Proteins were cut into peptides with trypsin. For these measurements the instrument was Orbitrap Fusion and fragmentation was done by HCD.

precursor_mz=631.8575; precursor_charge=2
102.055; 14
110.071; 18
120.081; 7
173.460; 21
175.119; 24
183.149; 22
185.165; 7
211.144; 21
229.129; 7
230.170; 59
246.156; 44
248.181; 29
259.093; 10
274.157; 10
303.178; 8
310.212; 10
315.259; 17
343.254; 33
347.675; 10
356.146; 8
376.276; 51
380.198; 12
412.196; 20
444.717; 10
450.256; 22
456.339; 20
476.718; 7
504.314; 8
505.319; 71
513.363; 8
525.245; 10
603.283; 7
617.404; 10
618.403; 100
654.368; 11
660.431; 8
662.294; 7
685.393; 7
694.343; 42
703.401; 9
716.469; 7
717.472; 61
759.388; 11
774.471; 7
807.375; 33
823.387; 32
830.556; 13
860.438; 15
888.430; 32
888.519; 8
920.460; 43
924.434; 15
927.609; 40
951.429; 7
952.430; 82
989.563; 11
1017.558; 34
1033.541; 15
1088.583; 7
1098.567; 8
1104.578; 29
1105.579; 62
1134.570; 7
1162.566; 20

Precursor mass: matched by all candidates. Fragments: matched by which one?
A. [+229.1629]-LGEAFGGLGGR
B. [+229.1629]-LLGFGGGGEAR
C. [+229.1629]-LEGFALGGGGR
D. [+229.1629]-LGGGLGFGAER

Chosen: B ([+229.1629]-LLGFGGGGEAR).

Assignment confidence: very high
Annotated peaks:
175.119 → y1
246.156 → y2
603.283 → y7
807.375 → y9
920.460 → y10
343.254 → b1
456.339 → b2
513.363 → b3
660.431 → b4
774.471 → b6
888.519 → b8
1017.558 → b9
229.129 → y2-NH3
315.259 → a1
989.563 → a9
102.055 → immonium E
120.081 → immonium F
230.170 → intact tag